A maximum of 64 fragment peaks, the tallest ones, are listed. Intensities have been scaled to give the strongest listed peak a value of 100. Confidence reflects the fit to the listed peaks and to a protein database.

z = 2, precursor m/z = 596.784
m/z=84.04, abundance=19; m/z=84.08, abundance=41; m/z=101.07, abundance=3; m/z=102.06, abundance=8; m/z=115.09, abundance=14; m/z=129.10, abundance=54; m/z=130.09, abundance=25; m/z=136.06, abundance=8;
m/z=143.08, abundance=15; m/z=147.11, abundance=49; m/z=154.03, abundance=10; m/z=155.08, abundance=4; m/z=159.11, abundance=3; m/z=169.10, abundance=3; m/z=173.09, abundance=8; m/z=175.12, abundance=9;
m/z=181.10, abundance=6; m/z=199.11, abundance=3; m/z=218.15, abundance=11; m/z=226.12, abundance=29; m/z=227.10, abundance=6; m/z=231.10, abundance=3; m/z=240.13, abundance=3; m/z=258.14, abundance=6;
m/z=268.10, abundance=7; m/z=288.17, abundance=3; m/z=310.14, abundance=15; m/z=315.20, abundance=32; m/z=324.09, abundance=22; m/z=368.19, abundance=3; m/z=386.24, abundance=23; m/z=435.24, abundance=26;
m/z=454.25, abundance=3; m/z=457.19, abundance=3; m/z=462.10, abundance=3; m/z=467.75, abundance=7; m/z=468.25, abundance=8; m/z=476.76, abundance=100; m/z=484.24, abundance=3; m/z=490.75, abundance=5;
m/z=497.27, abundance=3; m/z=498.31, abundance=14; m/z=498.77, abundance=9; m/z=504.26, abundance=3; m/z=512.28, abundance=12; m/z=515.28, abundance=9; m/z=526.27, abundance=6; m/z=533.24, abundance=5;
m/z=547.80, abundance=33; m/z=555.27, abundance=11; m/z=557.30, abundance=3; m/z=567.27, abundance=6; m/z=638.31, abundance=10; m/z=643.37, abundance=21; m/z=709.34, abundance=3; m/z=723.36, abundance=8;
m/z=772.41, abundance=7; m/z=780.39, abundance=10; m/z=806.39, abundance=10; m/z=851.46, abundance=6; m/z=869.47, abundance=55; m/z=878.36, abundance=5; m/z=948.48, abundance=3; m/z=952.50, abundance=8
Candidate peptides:
* AAT[+79.9663]PEKEAPAK (prob. 0.99)
Chemical formula: C48H82N13O20P | Theoretical neutral mass: 1191.5537 Da | Bonds covered: 9 of 10 | Observed mass: 1191.553 Da | Order not shown by the fragments: none
Fragment matches:
m/z=84.04, abundance=19, ion=immonium E-H2O; m/z=84.08, abundance=41, ion=immonium K-NH3; m/z=101.07, abundance=3, ion=?; m/z=102.06, abundance=8, ion=immonium E; m/z=115.09, abundance=14, ion=a2; m/z=129.10, abundance=54, ion=y1-H2O; m/z=130.09, abundance=25, ion=y1-NH3; m/z=136.06, abundance=8, ion=?;
m/z=143.08, abundance=15, ion=b2; m/z=147.11, abundance=49, ion=y1; m/z=154.03, abundance=10, ion=?; m/z=155.08, abundance=4, ion=?; m/z=159.11, abundance=3, ion=?; m/z=169.10, abundance=3, ion=internal-AP; m/z=173.09, abundance=8, ion=?; m/z=175.12, abundance=9, ion=?;
m/z=181.10, abundance=6, ion=?; m/z=199.11, abundance=3, ion=internal-PE-CO; m/z=218.15, abundance=11, ion=y2; m/z=226.12, abundance=29, ion=b3-H3PO4; m/z=227.10, abundance=6, ion=internal-PE; m/z=231.10, abundance=3, ion=?; m/z=240.13, abundance=3, ion=internal-APA; m/z=258.14, abundance=6, ion=y5++;
m/z=268.10, abundance=7, ion=?; m/z=288.17, abundance=3, ion=?; m/z=310.14, abundance=15, ion=?; m/z=315.20, abundance=32, ion=y3; m/z=324.09, abundance=22, ion=b3; m/z=368.19, abundance=3, ion=?; m/z=386.24, abundance=23, ion=y4; m/z=435.24, abundance=26, ion=y8++;
m/z=454.25, abundance=3, ion=?; m/z=457.19, abundance=3, ion=?; m/z=462.10, abundance=3, ion=?; m/z=467.75, abundance=7, ion=?; m/z=468.25, abundance=8, ion=?; m/z=476.76, abundance=100, ion=y9-H3PO4++; m/z=484.24, abundance=3, ion=internal-PEKE; m/z=490.75, abundance=5, ion=?;
m/z=497.27, abundance=3, ion=y5-H2O; m/z=498.31, abundance=14, ion=?; m/z=498.77, abundance=9, ion=?; m/z=504.26, abundance=3, ion=?; m/z=512.28, abundance=12, ion=y10-H3PO4++; m/z=515.28, abundance=9, ion=y5; m/z=526.27, abundance=6, ion=?; m/z=533.24, abundance=5, ion=?;
m/z=547.80, abundance=33, ion=precursor-H3PO4++; m/z=555.27, abundance=11, ion=internal-PEKEA; m/z=557.30, abundance=3, ion=?; m/z=567.27, abundance=6, ion=?; m/z=638.31, abundance=10, ion=?; m/z=643.37, abundance=21, ion=y6; m/z=709.34, abundance=3, ion=b7-H3PO4; m/z=723.36, abundance=8, ion=?;
m/z=772.41, abundance=7, ion=y7; m/z=780.39, abundance=10, ion=b8-H3PO4; m/z=806.39, abundance=10, ion=?; m/z=851.46, abundance=6, ion=y8-H2O; m/z=869.47, abundance=55, ion=y8; m/z=878.36, abundance=5, ion=b8; m/z=948.48, abundance=3, ion=b10-H3PO4; m/z=952.50, abundance=8, ion=?

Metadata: The study's record names Macaca mulatta and Rattus norvegicus. The sample: material: dorsolateral prefrontal cortex; time: 28.6 years of age; age group: aged; extract: heat-stable fraction, total lysate (unenriched). The proteins had been digested by trypsin. Spectrometer: Q Exactive.